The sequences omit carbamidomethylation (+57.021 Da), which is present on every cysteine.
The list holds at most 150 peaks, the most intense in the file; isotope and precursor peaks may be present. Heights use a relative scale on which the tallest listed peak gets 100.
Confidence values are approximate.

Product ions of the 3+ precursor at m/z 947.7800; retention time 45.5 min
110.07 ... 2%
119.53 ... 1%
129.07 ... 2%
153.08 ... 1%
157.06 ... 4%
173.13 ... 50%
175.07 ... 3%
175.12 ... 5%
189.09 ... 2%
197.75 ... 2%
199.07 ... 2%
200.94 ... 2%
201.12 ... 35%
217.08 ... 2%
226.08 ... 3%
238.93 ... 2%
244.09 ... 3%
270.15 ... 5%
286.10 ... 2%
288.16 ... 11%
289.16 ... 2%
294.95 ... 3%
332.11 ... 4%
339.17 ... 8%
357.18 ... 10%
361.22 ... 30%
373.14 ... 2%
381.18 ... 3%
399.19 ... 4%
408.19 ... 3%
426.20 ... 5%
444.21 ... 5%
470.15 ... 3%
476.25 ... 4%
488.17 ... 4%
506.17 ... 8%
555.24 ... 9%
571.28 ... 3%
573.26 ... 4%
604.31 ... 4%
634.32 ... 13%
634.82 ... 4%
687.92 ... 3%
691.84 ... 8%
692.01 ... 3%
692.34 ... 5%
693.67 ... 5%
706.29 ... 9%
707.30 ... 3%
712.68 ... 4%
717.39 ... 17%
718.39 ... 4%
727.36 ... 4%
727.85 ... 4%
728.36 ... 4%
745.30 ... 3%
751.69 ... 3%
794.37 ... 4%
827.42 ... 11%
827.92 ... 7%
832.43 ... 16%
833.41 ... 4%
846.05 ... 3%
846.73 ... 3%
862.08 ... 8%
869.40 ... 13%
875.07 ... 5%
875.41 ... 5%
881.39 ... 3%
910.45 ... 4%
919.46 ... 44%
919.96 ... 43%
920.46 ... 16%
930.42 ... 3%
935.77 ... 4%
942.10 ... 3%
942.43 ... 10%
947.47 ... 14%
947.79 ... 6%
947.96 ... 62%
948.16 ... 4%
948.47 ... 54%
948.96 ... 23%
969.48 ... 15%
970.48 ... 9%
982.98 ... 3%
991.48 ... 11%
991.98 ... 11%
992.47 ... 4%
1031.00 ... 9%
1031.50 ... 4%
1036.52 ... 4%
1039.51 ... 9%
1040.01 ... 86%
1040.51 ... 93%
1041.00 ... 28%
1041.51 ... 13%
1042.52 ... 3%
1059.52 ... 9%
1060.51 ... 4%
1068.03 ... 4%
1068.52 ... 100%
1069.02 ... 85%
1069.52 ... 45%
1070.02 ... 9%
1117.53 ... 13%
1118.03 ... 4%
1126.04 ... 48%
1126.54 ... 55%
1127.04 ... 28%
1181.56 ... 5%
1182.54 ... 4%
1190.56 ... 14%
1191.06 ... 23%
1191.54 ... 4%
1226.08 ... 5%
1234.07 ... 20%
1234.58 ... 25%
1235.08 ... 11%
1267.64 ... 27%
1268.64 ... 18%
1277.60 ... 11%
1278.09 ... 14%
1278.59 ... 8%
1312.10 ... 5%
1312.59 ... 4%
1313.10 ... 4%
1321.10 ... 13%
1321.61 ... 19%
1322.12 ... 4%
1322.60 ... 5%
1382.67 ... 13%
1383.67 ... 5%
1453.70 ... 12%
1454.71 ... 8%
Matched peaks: 110.07 -> immonium H | 157.06 -> internal-SS-H2O | 173.13 -> a2 | 175.07 -> internal-SS | 175.12 -> y1 | 189.09 -> internal-SE-CO | 199.07 -> internal-SE-H2O | 201.12 -> b2 | 217.08 -> internal-SE | 244.09 -> internal-QD | 270.15 -> b3-H2O | 288.16 -> b3 | 289.16 -> b3 13C | 332.11 -> internal-SED | 339.17 -> internal-PSGP | 357.18 -> b4-H2O | 361.22 -> y3 | 426.20 -> internal-PSGPS | 444.21 -> b5-H2O | 476.25 -> y4 | 573.26 -> b6-H2O | 604.31 -> y5 | 634.32 -> y12++ | 634.82 -> y12++ 13C | 691.84 -> y13++ | 692.34 -> y13++ 13C | 706.29 -> b7 | 717.39 -> y6 | 718.39 -> y6 13C | 727.36 -> y14++ | 745.30 -> b8-H2O | 827.42 -> y16++ | 827.92 -> y16++ 13C | 832.43 -> y7 | 910.45 -> y18-H2O++ | 919.46 -> y18++ | 919.96 -> y18++ 13C | 920.46 -> y18++ 13C2 | 942.10 -> prec-NH3+++ | 969.48 -> y8 | 970.48 -> y8 13C | 982.98 -> y20-NH3++ | 991.48 -> y20++ | 991.98 -> y20++ 13C | 1031.00 -> y21-H2O++ | 1031.50 -> y21-H2O++ 13C | 1040.01 -> y21++ | 1040.51 -> y21++ 13C | 1059.52 -> y22-H2O++ | 1068.52 -> y22++ | 1069.02 -> y22++ 13C | 1069.52 -> y22++ 13C2 | 1070.02 -> y22++ 13C3 | 1117.53 -> y23-NH3++ | 1118.03 -> y23-NH3++ 13C | 1126.04 -> y23++ | 1126.54 -> y23++ 13C | 1127.04 -> y23++ 13C2 | 1181.56 -> y24-H2O++ | 1190.56 -> y24++ | 1191.06 -> y24++ 13C | 1234.07 -> y25++ | 1234.58 -> y25++ 13C | 1235.08 -> y25++ 13C2 | 1267.64 -> y12 | 1268.64 -> y12 13C | 1277.60 -> y26++ | 1312.10 -> y27-H2O++ | 1312.59 -> y27-H2O++ 13C | 1313.10 -> y27-H2O++ 13C2 | 1321.10 -> y27++ | 1321.61 -> y27++ 13C | 1322.12 -> y27++ 13C2 | 1382.67 -> y13 | 1383.67 -> y13 13C | 1453.70 -> y14 | 1454.71 -> y14 13C
Peptide candidates:
#1 SLSSSEDGPSGPSSLADGGLAHN(+0.98)LQDSVR 0.99
Molecular formula: C115H185N35O49
Monoisotopic mass: 2840.3060 Da
Error: +4.3 ppm
Explained intensity: 75%
Bond coverage: 20 of 28
Protein: Testis-specific protein TEX28 (TEX28, O15482)
Location: 24-52
Species: Homo sapiens
Measured neutral mass: 2840.318 Da

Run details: The biological material was derived from Homo sapiens. Proteins were subjected to digestion with trypsin. Fragmentation method: HCD.